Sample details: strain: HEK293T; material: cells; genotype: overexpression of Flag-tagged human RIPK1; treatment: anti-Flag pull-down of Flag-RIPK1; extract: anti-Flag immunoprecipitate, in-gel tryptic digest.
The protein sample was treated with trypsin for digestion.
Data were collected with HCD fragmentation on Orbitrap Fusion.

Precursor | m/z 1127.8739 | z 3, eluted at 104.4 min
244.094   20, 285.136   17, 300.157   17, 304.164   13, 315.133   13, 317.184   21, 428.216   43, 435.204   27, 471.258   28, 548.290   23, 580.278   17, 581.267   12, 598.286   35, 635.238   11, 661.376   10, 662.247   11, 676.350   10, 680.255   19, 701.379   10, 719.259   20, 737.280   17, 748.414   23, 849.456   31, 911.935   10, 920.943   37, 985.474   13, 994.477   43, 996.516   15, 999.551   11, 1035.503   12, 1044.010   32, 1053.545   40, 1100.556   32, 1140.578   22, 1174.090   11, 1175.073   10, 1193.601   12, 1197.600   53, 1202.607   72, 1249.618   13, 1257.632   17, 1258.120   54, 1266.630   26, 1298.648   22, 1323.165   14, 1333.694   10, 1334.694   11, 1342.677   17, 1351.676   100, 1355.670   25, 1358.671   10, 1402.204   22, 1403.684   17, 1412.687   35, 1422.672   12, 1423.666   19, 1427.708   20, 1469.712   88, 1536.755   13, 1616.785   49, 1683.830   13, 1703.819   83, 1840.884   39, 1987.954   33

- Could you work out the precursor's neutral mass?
  It comes to 3380.600 Da, via (m/z − 1.00728) × 3.

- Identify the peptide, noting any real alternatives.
  LADQC[Trioxidation]TGLQGFLVFHSFGGGTGSGFTSLLMER (90%)

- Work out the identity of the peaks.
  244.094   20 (internal-DQ), 285.136   17 (internal-FH), 300.157   17 (b3), 304.164   13 (y2), 315.133   13 (internal-ADQ), 317.184   21 (?), 428.216   43 (b4), 435.204   27 (y3), 471.258   28 (?), 548.290   23 (y4), 580.278   17 (?), 581.267   12 (?), 598.286   35 (?), 635.238   11 (?), 661.376   10 (y5), 662.247   11 (b6-H2O), 676.350   10 (?), 680.255   19 (b6), 701.379   10 (?), 719.259   20 (?), 737.280   17 (b7), 748.414   23 (y6), 849.456   31 (y7), 911.935   10 (y18-H2O 2+), 920.943   37 (y18 2+), 985.474   13 (b18 2+), 994.477   43 (y19 2+), 996.516   15 (y8), 999.551   11 (?), 1035.503   12 (y20-NH3 2+), 1044.010   32 (y20 2+), 1053.545   40 (y9), 1100.556   32 (y21 2+), 1140.578   22 (y10), 1174.090   11 (y22 2+), 1175.073   10 (?), 1193.601   12 (y23-H2O 2+), 1197.600   53 (y11), 1202.607   72 (y23 2+), 1249.618   13 (?), 1257.632   17 (y24-H2O 2+), 1258.120   54 (y24-NH3 2+), 1266.630   26 (y24 2+), 1298.648   22 (y12), 1323.165   14 (y25 2+), 1333.694   10 (?), 1334.694   11 (?), 1342.677   17 (y26-H2O 2+), 1351.676   100 (y26 2+), 1355.670   25 (y13), 1358.671   10 (?), 1402.204   22 (y27 2+), 1403.684   17 (?), 1412.687   35 (y14), 1422.672   12 (?), 1423.666   19 (?), 1427.708   20 (?), 1469.712   88 (y15), 1536.755   13 (?), 1616.785   49 (y16), 1683.830   13 (?), 1703.819   83 (y17), 1840.884   39 (y18), 1987.954   33 (y19)

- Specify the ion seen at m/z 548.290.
  m/z 548.290 is due to y4, that is, the last 4 residues (LMER), charge 1+.

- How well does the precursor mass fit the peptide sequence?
  Calculation gives m/z 1127.8675, hence an error of +5.7 ppm.

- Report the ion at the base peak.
  Assignment for m/z 1351.676: y26 2+, i.e. the last 26 residues (GLQGFLVFHSFGGGTGSGFTSLLMER), charge 2+.

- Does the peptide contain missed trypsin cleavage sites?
  No missed sites.